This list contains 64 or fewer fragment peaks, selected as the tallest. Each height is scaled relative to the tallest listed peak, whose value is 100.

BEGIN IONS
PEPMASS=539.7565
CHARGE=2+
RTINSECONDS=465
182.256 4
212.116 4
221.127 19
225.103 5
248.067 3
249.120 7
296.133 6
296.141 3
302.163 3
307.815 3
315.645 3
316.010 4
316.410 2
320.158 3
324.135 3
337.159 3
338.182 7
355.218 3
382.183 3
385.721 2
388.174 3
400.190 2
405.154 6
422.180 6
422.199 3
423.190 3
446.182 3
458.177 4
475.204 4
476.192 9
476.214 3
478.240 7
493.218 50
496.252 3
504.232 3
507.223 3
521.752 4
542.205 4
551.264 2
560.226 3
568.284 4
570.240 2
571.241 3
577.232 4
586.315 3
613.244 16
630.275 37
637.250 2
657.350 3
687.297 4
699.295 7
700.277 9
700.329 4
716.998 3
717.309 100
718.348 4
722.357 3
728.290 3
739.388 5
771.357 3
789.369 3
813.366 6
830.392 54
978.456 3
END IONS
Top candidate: TFLSHASC[Carbamidomethyl]R
Reliability: 99%
Other possibilities: n/a
PTMs: carbamidomethylation on C8; Formula: C45H71N15O14S; Precursor mass error: -3.8 ppm; Intensity explained: 70%; Backbone bonds with an ion: 5 of 8; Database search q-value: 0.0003; Residues the ladder does not order: T1-F2, S7-R9
Matched peaks: 422.18 y3, 493.22 y4, 630.28 y5, 315.65 y5^2, 717.31 y6, 830.39 y7, 249.12 b2, 405.15 y3-NH3, 475.20 y4-H2O, 476.19 y4-NH3, 613.24 y5-NH3, 699.30 y6-H2O, 700.28 y6-NH3, 813.37 y7-NH3, 568.28 b5-H2O, 221.13 a2, 248.07 int(SC[Carbamidomethyl]), 296.13 int(SHA), 338.18 int(LSH)

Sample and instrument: The digesting enzyme was trypsin. Note that the instrument was timsTOF Pro.